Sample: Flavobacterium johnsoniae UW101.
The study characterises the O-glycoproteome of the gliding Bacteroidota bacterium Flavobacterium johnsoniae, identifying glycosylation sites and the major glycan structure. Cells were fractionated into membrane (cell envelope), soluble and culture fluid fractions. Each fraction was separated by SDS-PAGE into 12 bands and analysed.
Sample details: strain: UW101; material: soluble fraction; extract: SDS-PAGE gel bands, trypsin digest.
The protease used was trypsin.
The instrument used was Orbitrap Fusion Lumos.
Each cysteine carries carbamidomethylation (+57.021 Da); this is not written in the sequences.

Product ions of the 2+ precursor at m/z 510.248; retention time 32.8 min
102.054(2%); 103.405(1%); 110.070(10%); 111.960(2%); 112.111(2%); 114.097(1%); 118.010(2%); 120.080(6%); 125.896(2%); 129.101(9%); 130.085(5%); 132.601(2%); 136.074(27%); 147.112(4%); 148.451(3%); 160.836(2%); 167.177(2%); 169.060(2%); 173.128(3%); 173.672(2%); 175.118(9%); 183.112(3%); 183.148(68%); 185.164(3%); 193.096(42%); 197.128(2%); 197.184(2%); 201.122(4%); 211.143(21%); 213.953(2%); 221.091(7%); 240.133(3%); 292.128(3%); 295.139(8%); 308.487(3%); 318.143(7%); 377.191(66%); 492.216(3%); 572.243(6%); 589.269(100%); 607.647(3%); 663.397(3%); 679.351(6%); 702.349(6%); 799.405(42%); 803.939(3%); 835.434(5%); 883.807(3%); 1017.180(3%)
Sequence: GYPIPDW[Oxidation]R
Confidence: high
Bonds covered: 6 of 7
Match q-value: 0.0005
Protein's organism: Flavobacterium johnsoniae
Residues the ladder does not order: G1-Y2
Fragment assignments: {"imm(Y)": 136.074, "y1": 175.118, "int(PI-CO)": 183.148, "a2": 193.096, "int(PI)": 211.143, "b2": 221.091, "y4^2+": 295.139, "b3": 318.143, "y2": 377.191, "y3": 492.216, "y4-NH3": 572.243, "y4": 589.269, "y5": 702.349, "y6": 799.405}